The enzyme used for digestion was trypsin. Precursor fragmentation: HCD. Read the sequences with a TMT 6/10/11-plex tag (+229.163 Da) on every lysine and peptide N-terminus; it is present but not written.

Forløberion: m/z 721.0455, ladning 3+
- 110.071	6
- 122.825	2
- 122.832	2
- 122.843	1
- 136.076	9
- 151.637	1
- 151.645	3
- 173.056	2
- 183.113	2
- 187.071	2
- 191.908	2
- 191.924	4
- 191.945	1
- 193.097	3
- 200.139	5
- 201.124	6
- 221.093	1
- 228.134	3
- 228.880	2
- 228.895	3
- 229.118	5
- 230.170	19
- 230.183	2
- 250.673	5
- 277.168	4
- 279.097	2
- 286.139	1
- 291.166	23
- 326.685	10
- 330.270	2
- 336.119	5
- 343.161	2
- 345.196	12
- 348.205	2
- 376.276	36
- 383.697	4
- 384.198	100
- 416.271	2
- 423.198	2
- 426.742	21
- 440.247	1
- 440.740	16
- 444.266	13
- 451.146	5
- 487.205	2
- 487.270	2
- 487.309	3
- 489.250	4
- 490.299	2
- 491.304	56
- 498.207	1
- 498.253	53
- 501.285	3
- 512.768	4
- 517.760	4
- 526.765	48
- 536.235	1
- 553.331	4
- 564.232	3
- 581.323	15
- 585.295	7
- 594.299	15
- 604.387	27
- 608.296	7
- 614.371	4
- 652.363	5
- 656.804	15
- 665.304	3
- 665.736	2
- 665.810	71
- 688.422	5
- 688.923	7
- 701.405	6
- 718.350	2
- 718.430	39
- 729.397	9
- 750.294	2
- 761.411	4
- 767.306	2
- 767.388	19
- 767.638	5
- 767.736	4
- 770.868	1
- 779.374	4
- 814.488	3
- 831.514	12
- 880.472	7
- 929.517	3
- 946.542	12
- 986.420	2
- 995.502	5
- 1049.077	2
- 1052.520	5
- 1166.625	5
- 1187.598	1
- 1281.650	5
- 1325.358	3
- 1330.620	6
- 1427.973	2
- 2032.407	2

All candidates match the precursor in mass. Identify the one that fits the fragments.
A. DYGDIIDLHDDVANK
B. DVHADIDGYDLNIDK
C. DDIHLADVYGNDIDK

DVHADIDGYDLNIDK, labeled B. Totals of matched b and y ions: 2 for A, 26 for B and 5 for C.

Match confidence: 99%
Peaks accounted for:
- imm H, 110.071
- imm Y, 136.076
- DG internal, 173.056
- AD internal, 187.071
- GY-CO internal, 193.097
- LN-CO internal, 200.139
- DI-CO internal, 201.124
- GY internal, 221.093
- LN internal, 228.134
- DI internal, 229.118
- whole tag, 230.170
- YD internal, 279.097
- IDG internal, 286.139
- b3++, 291.166
- b4++, 326.685
- DGY internal, 336.119
- DLN internal, 343.161
- b1+, 345.196
- y1+, 376.276
- b5++, 384.198
- a2+, 416.271
- VHAD internal, 423.198
- b6++, 440.740
- b2+, 444.266
- DGYD internal, 451.146
- b7-H2O++, 489.250
- y2+, 491.304
- b7++, 498.253
- b8-H2O++, 517.760
- b8++, 526.765
- a3+, 553.331
- b3+, 581.323
- y3+, 604.387
- b9++, 608.296
- b4+, 652.363
- b10-H2O++, 656.804
- b10++, 665.810
- y4-NH3+, 701.405
- y4+, 718.430
- b5+, 767.388
- b12++, 779.374
- y5-NH3+, 814.488
- y5+, 831.514
- b6+, 880.472
- y6-NH3+, 929.517
- y6+, 946.542
- b7+, 995.502
- b8+, 1052.520
- y8+, 1166.625
- y9+, 1281.650
- b10+, 1330.620